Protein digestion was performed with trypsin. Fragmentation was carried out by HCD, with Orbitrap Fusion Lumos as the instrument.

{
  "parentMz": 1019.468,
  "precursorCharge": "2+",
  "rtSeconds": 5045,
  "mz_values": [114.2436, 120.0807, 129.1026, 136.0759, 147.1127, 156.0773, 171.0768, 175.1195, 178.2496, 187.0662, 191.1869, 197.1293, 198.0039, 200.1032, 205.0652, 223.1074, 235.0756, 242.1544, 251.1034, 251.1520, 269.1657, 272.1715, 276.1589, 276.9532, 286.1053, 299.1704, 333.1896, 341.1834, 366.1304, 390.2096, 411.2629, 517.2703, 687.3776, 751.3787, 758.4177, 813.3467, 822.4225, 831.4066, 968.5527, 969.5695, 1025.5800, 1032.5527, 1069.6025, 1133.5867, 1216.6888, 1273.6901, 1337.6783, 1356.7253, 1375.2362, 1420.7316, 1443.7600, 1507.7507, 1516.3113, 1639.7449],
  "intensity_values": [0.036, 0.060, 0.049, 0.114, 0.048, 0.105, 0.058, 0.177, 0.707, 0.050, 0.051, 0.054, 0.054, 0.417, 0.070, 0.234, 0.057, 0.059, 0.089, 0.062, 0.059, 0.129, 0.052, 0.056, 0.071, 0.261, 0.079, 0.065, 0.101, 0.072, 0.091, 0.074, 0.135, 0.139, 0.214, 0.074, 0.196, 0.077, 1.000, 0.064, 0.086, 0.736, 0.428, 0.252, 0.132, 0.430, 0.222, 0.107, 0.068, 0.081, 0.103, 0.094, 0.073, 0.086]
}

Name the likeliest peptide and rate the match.
SYDTSM(ox)GFTPLAGLTM(ox)GTR, 99%

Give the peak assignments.
imm. F (120.08) | imm. Y (136.08) | y1+ (175.12) | a2+ (223.11) | b2+ (251.10) | y3+ (333.19) | b3+ (366.13) | y5-CH4SO+ (517.27) | y7-CH4SO+ (687.38) | y7+ (751.38) | y8-CH4SO+ (758.42) | y8+ (822.42) | y10-CH4SO+ (968.55) | y10+ (1032.55) | y11-CH4SO+ (1069.60) | y13-CH4SO+ (1273.69) | y14-CH4SO+ (1420.73)